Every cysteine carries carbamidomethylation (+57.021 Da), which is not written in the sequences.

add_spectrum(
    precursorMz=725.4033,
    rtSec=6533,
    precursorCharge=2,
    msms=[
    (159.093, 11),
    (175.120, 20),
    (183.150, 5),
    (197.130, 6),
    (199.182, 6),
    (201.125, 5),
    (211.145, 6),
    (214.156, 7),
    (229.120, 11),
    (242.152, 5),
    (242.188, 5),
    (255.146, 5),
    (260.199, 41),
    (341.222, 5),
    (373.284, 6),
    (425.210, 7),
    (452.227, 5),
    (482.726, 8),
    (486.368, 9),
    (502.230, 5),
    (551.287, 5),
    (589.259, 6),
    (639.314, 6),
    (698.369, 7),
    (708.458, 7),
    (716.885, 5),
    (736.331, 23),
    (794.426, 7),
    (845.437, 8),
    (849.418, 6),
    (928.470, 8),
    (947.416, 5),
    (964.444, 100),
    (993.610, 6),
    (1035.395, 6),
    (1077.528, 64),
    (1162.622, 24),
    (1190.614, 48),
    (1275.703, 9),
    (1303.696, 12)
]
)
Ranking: {"RDTESFIDLIIK": 0.99}
Mods: none
Calculated monoisotopic mass: 1448.7875 Da
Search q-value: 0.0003
Organism: Bombyx mori
Neutral mass: 1448.792 Da
Order taken from the database: R1-E4
Peak annotations: 201.125 int(ID-CO); 229.120 int(ID); 242.188 y2-H2O; 260.199 y2; 373.284 y3; 425.210 b7 2+; 482.726 b8 2+; 486.368 y4; 502.230 b4; 589.259 b5; 736.331 b6; 849.418 b7; 947.416 b8-NH3; 964.444 b8; 1077.528 b9; 1162.622 a10; 1190.614 b10; 1275.703 y11-H2O; 1303.696 b11

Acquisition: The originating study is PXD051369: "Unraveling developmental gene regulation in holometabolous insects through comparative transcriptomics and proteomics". The analysed material came from Bombyx mori. Recorded for this sample: material: whole animal; time: egg, freshly laid (white); stage: egg. Enzyme: trypsin. Which instrument and fragmentation? Orbitrap Exploris 480 and HCD.